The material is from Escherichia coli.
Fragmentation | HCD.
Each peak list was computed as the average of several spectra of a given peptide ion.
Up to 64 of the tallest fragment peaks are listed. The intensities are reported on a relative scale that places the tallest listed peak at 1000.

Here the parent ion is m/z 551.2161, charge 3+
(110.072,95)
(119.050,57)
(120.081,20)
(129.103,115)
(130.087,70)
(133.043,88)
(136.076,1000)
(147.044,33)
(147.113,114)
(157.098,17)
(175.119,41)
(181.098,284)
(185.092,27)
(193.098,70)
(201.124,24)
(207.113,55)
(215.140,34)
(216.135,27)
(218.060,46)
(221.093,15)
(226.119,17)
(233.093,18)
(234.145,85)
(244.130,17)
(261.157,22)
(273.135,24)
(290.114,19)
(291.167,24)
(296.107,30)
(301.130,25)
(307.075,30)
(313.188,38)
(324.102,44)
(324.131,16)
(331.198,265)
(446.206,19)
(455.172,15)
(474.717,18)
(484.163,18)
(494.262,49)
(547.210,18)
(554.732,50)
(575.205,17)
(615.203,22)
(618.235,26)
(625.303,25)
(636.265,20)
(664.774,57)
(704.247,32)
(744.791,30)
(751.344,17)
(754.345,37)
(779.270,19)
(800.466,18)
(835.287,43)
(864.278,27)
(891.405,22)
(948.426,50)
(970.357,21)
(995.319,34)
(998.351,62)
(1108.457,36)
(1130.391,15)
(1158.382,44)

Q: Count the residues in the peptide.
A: 13 residues in total.

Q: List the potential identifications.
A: YC[Carbamidomethyl]GYC[Carbamidomethyl]GHEMYPSK, 0.99

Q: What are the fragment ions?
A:
110.072 imm. H
129.103 y1-18
130.087 y1-17
133.043 imm. C(cam)
136.076 imm. Y
147.113 y1
157.098 y3-18^2
185.092 int PS
193.098 int GY-28
216.135 y2-18
218.060 int C[Carbamidomethyl]G
221.093 int GY
234.145 y2
296.107 a2
313.188 y3-18
324.102 b2
324.131 int GHE
331.198 y3
446.206 y7^2
455.172 int GHEM
474.717 y8^2
484.163 int C[Carbamidomethyl]GHE
494.262 y4
554.732 y9^2
625.303 y5
636.265 y10^2
664.774 y11^2
744.791 y12^2
754.345 y6
891.405 y7
948.426 y8
1108.457 y9
1130.391 a9
1158.382 b9

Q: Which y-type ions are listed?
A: y1, y2, y3, y4, y5, y6, y7, y8, y9, y10, y11 and y12.

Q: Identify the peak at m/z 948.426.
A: The ion y8 gives the peak at m/z 948.426; it corresponds to the last 8 residues (GHEMYPSK), charge 1+.